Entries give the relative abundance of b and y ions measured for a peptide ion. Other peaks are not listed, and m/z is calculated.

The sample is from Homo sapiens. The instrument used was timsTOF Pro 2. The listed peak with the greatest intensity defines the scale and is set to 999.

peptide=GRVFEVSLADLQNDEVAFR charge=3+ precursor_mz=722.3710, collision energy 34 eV
picco 322.187 int. 417 (y2)
picco 388.208 int. 999 (b7++)
picco 393.224 int. 293 (y3)
picco 460.267 int. 232 (b4)
picco 480.269 int. 57 (b9++)
picco 489.736 int. 510 (y8++)
picco 492.293 int. 247 (y4)
picco 537.783 int. 293 (b10++)
picco 589.309 int. 592 (b5)
picco 594.325 int. 458 (b11++)
picco 621.336 int. 402 (y5)
picco 688.378 int. 355 (b6)
picco 736.362 int. 602 (y6)
picco 739.368 int. 268 (y13++)
picco 772.889 int. 335 (b14++)
picco 775.410 int. 484 (b7)
picco 850.405 int. 886 (y7)
picco 888.494 int. 258 (b8)
picco 959.531 int. 469 (b9)
picco 976.492 int. 51 (y17++)
picco 978.464 int. 299 (y8)
picco 1074.558 int. 540 (b10)
picco 1091.548 int. 319 (y9)
picco 1187.642 int. 211 (b11)
picco 1206.575 int. 288 (y10)
picco 1277.612 int. 299 (y11)
picco 1315.700 int. 108 (b12)
picco 1390.696 int. 57 (y12)

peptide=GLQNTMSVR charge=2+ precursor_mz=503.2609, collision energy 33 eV
picco 361.219 int. 225 (y3)
picco 492.260 int. 889 (y4)
picco 593.308 int. 434 (y5)
picco 645.302 int. 225 (b6)
picco 707.350 int. 999 (y6)
picco 835.409 int. 165 (y7)

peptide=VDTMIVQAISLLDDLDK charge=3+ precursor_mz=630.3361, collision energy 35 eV
picco 316.150 int. 661 (b3)
picco 375.224 int. 386 (y3)
picco 447.191 int. 441 (b4)
picco 560.275 int. 999 (b5)
picco 605.278 int. 634 (y5)
picco 718.362 int. 765 (y6)
picco 787.402 int. 317 (b7)
picco 831.446 int. 276 (y7)
picco 918.478 int. 289 (y8)
picco 1031.562 int. 400 (y9)
picco 1102.599 int. 393 (y10)

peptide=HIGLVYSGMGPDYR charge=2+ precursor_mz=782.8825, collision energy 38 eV
picco 251.150 int. 281 (b2)
picco 308.172 int. 438 (b3)
picco 338.182 int. 999 (y2)
picco 421.256 int. 623 (b4)
picco 520.324 int. 835 (b5)
picco 550.262 int. 204 (y4)
picco 607.283 int. 478 (y5)
picco 683.388 int. 259 (b6)
picco 738.324 int. 193 (y6)
picco 770.420 int. 171 (b7)
picco 795.345 int. 434 (y7)
picco 827.441 int. 317 (b8)
picco 882.377 int. 226 (y8)
picco 958.482 int. 197 (b9)
picco 1015.503 int. 211 (b10)
picco 1045.441 int. 704 (y9)
picco 1144.509 int. 379 (y10)
picco 1227.583 int. 241 (b12)
picco 1257.593 int. 175 (y11)
picco 1314.615 int. 251 (y12)
picco 1427.699 int. 40 (y13)

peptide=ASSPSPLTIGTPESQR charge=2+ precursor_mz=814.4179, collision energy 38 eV
picco 430.193 int. 438 (b5)
picco 616.305 int. 456 (y5)
picco 640.330 int. 219 (b7)
picco 717.353 int. 96 (y6)
picco 741.378 int. 421 (b8)
picco 774.374 int. 999 (y7)
picco 887.458 int. 482 (y8)
picco 988.506 int. 438 (y9)
picco 1012.531 int. 421 (b11)
picco 1101.590 int. 272 (y10)
picco 1198.643 int. 210 (y11)
picco 1285.675 int. 517 (y12)

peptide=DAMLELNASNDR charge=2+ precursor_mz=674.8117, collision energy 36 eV
picco 318.112 int. 405 (b3)
picco 404.189 int. 289 (y3)
picco 491.221 int. 289 (y4)
picco 562.258 int. 471 (y5)
picco 676.301 int. 479 (y6)
picco 789.385 int. 363 (y7)
picco 918.428 int. 999 (y8)
picco 1031.512 int. 91 (y9)
picco 1162.552 int. 305 (y10)

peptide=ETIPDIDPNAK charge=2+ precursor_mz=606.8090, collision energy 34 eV
picco 218.150 int. 346 (y2)
picco 231.098 int. 471 (b2)
picco 429.246 int. 726 (y4)
picco 544.273 int. 312 (y5)
picco 657.357 int. 545 (y6)
picco 772.384 int. 494 (y7)
picco 869.436 int. 999 (y8)
picco 1083.568 int. 250 (y10)

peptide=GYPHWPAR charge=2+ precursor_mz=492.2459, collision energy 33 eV
picco 221.092 int. 114 (b2)
picco 343.209 int. 822 (y3)
picco 455.204 int. 144 (b4)
picco 529.288 int. 999 (y4)
picco 641.283 int. 20 (b5)
picco 666.347 int. 461 (y5)
picco 763.400 int. 470 (y6)
picco 809.373 int. 39 (b7)
picco 926.463 int. 177 (y7)

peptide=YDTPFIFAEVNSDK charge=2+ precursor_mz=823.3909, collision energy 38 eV
picco 279.098 int. 924 (b2)
picco 463.215 int. 494 (y4)
picco 477.198 int. 709 (b4)
picco 562.283 int. 644 (y5)
picco 624.266 int. 258 (b5)
picco 691.326 int. 483 (y6)
picco 762.363 int. 440 (y7)
picco 884.419 int. 269 (b7)
picco 909.431 int. 408 (y8)
picco 955.456 int. 719 (b8)
picco 1022.515 int. 526 (y9)
picco 1183.567 int. 741 (b10)
picco 1266.636 int. 999 (y11)
picco 1367.684 int. 623 (y12)

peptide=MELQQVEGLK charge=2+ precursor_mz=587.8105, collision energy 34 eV
picco 260.197 int. 532 (y2)
picco 261.090 int. 580 (b2)
picco 317.218 int. 371 (y3)
picco 374.174 int. 819 (b3)
picco 446.261 int. 257 (y4)
picco 502.233 int. 144 (b4)
picco 545.329 int. 562 (y5)
picco 673.388 int. 628 (y6)
picco 729.360 int. 377 (b6)
picco 801.446 int. 999 (y7)
picco 914.531 int. 640 (y8)
picco 1043.573 int. 461 (y9)

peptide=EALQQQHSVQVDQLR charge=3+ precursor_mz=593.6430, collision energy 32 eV
picco 288.203 int. 852 (y2)
picco 416.262 int. 238 (y3)
picco 531.289 int. 486 (y4)
picco 541.291 int. 770 (y9++)
picco 570.288 int. 760 (b5)
picco 605.320 int. 697 (y10++)
picco 630.357 int. 92 (y5)
picco 669.350 int. 880 (y11++)
picco 733.379 int. 999 (y12++)
picco 758.416 int. 220 (y6)
picco 789.921 int. 788 (y13++)
picco 857.484 int. 926 (y7)
picco 922.438 int. 330 (b8)
picco 944.516 int. 669 (y8)
picco 1081.575 int. 321 (y9)
picco 1209.633 int. 477 (y10)